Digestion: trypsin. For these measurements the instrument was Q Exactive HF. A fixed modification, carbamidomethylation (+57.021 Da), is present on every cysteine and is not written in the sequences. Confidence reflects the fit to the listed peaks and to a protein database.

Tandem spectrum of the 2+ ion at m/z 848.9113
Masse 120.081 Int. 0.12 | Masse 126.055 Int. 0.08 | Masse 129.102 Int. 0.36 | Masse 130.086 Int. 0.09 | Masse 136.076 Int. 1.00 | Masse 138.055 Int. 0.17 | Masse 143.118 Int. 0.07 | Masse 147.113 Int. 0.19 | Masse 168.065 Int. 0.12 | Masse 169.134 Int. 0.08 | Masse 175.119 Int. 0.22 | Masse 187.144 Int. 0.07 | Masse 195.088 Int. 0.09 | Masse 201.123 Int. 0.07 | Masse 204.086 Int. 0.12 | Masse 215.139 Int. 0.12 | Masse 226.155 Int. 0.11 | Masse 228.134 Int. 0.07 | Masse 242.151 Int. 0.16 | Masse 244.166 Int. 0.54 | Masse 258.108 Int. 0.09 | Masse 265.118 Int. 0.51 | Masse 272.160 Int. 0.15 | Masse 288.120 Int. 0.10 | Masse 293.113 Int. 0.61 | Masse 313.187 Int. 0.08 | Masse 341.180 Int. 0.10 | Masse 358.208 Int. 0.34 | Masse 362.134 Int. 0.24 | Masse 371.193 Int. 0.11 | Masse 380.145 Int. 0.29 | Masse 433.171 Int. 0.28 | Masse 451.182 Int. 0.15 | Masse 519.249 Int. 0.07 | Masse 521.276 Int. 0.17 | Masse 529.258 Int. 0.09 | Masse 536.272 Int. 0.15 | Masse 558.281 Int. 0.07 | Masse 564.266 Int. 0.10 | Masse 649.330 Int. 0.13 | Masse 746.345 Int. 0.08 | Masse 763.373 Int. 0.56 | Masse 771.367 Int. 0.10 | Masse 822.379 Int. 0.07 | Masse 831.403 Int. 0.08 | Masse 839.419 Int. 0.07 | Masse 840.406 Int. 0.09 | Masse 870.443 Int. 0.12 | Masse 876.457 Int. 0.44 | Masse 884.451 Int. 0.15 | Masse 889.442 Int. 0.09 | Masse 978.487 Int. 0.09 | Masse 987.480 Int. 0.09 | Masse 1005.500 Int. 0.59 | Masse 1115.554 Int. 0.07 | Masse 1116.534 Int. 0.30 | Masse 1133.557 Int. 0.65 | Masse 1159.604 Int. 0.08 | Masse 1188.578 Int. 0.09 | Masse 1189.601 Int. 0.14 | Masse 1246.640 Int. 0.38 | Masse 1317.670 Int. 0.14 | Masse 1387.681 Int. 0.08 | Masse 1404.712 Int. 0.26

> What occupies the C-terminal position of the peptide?
Lysine [K].

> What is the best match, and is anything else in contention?
YESALQEINQYNPK
Probability correct: 99%

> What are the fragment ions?
y(1) = 147.113; y(2) = 244.166; y(3) = 358.208; y(4) = 521.276; y(5) = 649.330; y(6) = 763.373; y(7) = 876.457; y(8) = 1005.500; y(9) = 1133.557; y(10) = 1246.640; y(11) = 1317.670; y(12) = 1404.712; b(2) = 293.113; b(3) = 380.145; b(4) = 451.182; b(5) = 564.266; y(1)-18 = 129.102; y(1)-17 = 130.086; y(2)-18 = 226.155; y(3)-17 = 341.180; y(6)-17 = 746.345; y(8)-18 = 987.480; y(9)-18 = 1115.554; y(9)-17 = 1116.534; y(9)-18^2+ = 558.281; y(12)-17 = 1387.681; b(3)-18 = 362.134; b(4)-18 = 433.171; a(2) = 265.118; a(5) = 536.272; p-17^2+ = 840.406; IN internal = 228.134; LQ internal = 242.151; QE internal = 258.108; SAL internal = 272.160; ESA internal = 288.120; ALQ internal = 313.187; LQE internal = 371.193; imm(Y) = 136.076

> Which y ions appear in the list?
y1, y2, y3, y4, y5, y6, y7, y8, y9, y10, y11 and y12.